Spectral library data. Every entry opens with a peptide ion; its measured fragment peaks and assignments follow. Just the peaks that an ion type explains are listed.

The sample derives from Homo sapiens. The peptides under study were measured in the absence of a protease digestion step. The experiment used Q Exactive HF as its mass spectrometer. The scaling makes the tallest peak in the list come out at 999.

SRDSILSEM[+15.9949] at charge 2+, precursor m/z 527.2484
84.04 141 immonium E-H2O
86.10 608 immonium L/I
102.06 192 immonium E
166.05 999 y1
277.08 279 y2-H2O
295.10 86 y2
382.13 59 y3
446.20 78 b4
531.29 113 a5
559.28 255 b5
644.37 371 a6
672.37 447 b6
731.40 79 a7
741.39 135 b7-H2O
759.40 223 b7
860.45 226 a8
888.44 255 b8
Reliability: 99%

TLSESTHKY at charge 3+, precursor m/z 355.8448
74.06 327 a1
84.04 127 immonium E-H2O
84.08 140 immonium K-NH3
86.10 607 immonium L/I
102.06 66 immonium E
110.07 777 immonium H
136.08 170 immonium Y
171.08 73 internal ST-H2O
182.08 53 y1
187.14 999 a2
189.09 360 internal ST
215.14 63 b2
217.08 132 internal SE
266.16 125 internal HK
310.18 68 y2
326.15 68 internal STH
447.23 83 y3
454.24 99 internal STHK
635.31 237 y5
851.39 160 y7
Reliability: 99%

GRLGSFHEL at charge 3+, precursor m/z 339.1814
86.10 999 immonium L/I
110.07 358 immonium H
120.08 135 immonium F
132.10 136 y1
197.10 232 b2-NH3
267.11 108 internal HE
285.14 274 internal FH
299.22 81 a3
327.21 82 b3
378.20 97 b7 2+
384.24 209 b4
398.20 183 y3
414.18 119 internal FHE
442.72 81 b8 2+
545.27 141 y4
600.33 139 b6-H2O
737.39 211 b7-H2O
866.43 127 b8-H2O
Reliability: 99%

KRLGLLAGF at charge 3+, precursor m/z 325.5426
84.08 24 immonium K-NH3
86.10 464 immonium L/I
120.08 999 immonium F
166.09 361 y1
223.11 89 y2
376.76 30 b7 2+
568.39 53 b5
653.48 356 a6
681.47 156 b6
Reliability: 98%

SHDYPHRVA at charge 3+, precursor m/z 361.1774
110.07 999 immonium H
136.08 212 immonium Y
197.10 100 a2
207.09 93 b2-H2O
225.10 521 b2
253.09 210 internal HD
340.13 277 b3
345.23 347 y3
416.16 113 internal HDY
482.28 882 y4
503.19 173 b4
579.34 645 y5
Reliability: 99%